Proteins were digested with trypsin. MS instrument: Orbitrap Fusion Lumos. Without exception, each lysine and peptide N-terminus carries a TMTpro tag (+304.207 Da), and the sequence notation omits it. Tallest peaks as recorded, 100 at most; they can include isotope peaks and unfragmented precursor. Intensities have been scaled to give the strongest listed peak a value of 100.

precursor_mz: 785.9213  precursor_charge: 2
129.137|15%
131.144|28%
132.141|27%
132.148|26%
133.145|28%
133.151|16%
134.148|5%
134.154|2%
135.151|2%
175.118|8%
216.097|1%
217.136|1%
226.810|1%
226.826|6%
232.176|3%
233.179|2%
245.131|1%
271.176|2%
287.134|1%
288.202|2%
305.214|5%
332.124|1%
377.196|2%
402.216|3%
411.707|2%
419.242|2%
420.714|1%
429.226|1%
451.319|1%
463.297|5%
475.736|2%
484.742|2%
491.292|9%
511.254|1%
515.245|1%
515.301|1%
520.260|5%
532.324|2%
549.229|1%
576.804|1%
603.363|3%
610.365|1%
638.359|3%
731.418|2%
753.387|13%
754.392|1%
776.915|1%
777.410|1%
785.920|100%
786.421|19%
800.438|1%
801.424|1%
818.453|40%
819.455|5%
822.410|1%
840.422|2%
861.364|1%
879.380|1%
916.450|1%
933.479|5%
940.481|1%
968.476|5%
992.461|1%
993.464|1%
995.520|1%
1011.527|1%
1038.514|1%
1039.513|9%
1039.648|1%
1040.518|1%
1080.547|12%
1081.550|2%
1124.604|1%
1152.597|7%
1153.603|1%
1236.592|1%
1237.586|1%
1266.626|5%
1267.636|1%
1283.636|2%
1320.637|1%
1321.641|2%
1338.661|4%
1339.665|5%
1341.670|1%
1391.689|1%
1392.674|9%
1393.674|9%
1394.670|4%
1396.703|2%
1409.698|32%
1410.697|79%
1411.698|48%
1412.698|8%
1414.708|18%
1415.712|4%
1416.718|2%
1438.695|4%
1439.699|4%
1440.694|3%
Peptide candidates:
- WFDSQALMLR, confident, 99%
PTMs: only the fixed ones; Formula: C66[13C]7H112N16[15N]2O18S; Theoretical neutral mass: 1569.8298 Da; Error: -1.1 ppm; Matched intensity: 60%; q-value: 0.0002; Measured neutral mass: 1569.828 Da; Order not fixed by the main ion series: none
Matched peaks:
129.137  reporter
131.144  reporter
132.141  reporter
132.148  reporter
133.145  reporter
133.151  reporter
134.148  reporter
134.154  reporter
135.151  reporter
175.118  y1
216.097  int SQ
217.136  int LM-CO
245.131  int LM
271.176  y2-NH3
287.134  int SQA
288.202  y2
305.214  tag ion
402.216  y3-NH3
419.242  y3
463.297  a1
491.292  b1
515.301  y4-NH3
532.324  y4
603.363  y5
610.365  a2
638.359  b2
731.418  y6
753.387  b3
754.392  b3 isotope
776.915  p-H2O++
777.410  p-H2O++ isotope
785.920  p++
786.421  p++ isotope
800.438  y7-H2O
801.424  y7-NH3
818.453  y7
819.455  y7 isotope
822.410  b4-H2O
840.422  b4
916.450  y8-NH3
933.479  y8
940.481  a5
968.476  b5
1039.513  b6
1040.518  b6 isotope
1080.547  y9
1081.550  y9 isotope
1124.604  a7
1152.597  b7
1153.603  b7 isotope
1283.636  b8